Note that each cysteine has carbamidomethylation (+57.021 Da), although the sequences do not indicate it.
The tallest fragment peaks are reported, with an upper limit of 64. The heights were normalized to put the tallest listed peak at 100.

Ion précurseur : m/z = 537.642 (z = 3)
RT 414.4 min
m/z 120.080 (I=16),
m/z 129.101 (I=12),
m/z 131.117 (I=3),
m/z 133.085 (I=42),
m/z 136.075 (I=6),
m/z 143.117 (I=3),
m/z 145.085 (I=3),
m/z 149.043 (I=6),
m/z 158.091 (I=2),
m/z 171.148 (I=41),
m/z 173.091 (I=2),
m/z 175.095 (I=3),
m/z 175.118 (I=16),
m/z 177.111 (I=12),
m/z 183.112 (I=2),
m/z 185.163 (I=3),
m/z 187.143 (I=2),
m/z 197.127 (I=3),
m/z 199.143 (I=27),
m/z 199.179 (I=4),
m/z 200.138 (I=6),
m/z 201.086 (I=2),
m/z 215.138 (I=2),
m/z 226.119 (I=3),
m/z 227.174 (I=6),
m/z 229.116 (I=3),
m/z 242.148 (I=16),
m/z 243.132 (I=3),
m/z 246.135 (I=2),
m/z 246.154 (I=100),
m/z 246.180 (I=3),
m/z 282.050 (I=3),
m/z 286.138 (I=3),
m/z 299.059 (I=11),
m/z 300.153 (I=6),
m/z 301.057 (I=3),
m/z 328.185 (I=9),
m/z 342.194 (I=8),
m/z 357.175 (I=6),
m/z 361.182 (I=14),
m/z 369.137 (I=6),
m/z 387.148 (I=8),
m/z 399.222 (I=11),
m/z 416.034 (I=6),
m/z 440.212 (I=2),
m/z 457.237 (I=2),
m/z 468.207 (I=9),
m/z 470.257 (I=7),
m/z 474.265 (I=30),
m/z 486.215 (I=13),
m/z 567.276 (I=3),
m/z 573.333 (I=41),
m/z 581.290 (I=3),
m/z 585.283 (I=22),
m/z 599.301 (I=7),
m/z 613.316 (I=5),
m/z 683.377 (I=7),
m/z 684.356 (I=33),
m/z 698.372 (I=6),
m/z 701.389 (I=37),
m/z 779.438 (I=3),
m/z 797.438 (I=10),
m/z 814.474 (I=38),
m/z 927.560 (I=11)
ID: VVEAADVILQVLDAR (prob. 0.99)
Modifications: none
Molecular formula: C71H123N19O23
Theoretical neutral mass: 1609.9039 Da
Intensity explained: 72%
Bonds covered: 13 of 14
Measured neutral mass: 1609.904 Da
Order not fixed by the main ion series: none
Labelled peaks:
* 158.091 = y1-NH3
* 171.148 = a2
* 173.091 = internal EA-CO
* 175.118 = y1
* 199.143 = b2
* 199.179 = internal IL-CO
* 201.086 = internal EA
* 227.174 = internal IL
* 229.116 = internal VE
* 242.148 = internal LQ
* 246.154 = y2
* 286.138 = internal ADV
* 300.153 = internal VEA
* 328.185 = b3
* 342.194 = y6-H2O++
* 357.175 = internal AADV
* 361.182 = y3
* 387.148 = internal EAAD
* 399.222 = b4
* 457.237 = y4-NH3
* 470.257 = b5
* 474.265 = y4
* 567.276 = b6-H2O
* 573.333 = y5
* 585.283 = b6
* 683.377 = y6-H2O
* 684.356 = b7
* 698.372 = y13-NH3++
* 701.389 = y6
* 797.438 = b8
* 814.474 = y7
* 927.560 = y8

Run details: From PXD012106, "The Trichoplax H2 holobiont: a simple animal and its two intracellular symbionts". The sample is from Trichoplax sp. H2. Experimental condition: material: whole animals. Protease for the digest: trypsin. The instrument was Q Exactive, and the fragmentation method was HCD.